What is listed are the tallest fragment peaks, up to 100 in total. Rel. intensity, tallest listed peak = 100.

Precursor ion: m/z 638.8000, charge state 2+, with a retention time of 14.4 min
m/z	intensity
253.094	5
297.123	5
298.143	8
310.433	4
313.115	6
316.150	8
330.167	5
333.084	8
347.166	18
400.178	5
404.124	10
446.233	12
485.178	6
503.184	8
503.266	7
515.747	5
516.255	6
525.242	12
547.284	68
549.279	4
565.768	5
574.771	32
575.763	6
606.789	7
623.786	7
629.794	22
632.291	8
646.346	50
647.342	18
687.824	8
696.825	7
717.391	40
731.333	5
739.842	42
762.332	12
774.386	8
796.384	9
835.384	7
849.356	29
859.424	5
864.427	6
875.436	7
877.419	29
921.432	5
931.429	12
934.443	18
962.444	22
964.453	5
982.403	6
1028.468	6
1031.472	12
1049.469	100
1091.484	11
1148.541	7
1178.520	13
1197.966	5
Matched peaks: 347.166: y3 +DGR, 446.233: y4 +V, 547.284: y5 +T, 646.346: y6 +V, 717.391: y7 +A, 877.419: y8 +C[Carbamidomethyl], 934.443: y9 +G, 1049.469: y10 +N[Deamidated], 525.242: y10++, 1148.541: y11 +V, 574.771: y11++, 400.178: b5, 1031.472: y10-H2O, 565.768: y11-H2O++, 629.794: precursor-H2O++, 316.150: internal TVD, 333.084: internal N[Deamidated]GC[Carbamidomethyl], 404.124: internal N[Deamidated]GC[Carbamidomethyl]A
Leading candidate: GAVN[Deamidated]GC[Carbamidomethyl]AVTVDGR (confident, 99%)
Modified residues: deamidation on N4 and carbamidomethylation on C6
Monoisotopic mass: 1275.5877 Da
Mass error: -1.8 ppm
Share of listed intensity explained: 57%
Bonds covered: 9 of 12
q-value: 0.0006
Residues whose order the peaks leave open: G1-A2, D11-R13

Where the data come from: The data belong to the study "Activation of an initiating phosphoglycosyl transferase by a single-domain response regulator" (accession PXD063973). The sample was sourced from Myxococcus xanthus DK 1622. The sample: strain: DK1622 background; material: cells. The proteins underwent trypsin digestion. MS2 spectra: HCD, acquired on Orbitrap Exploris 480.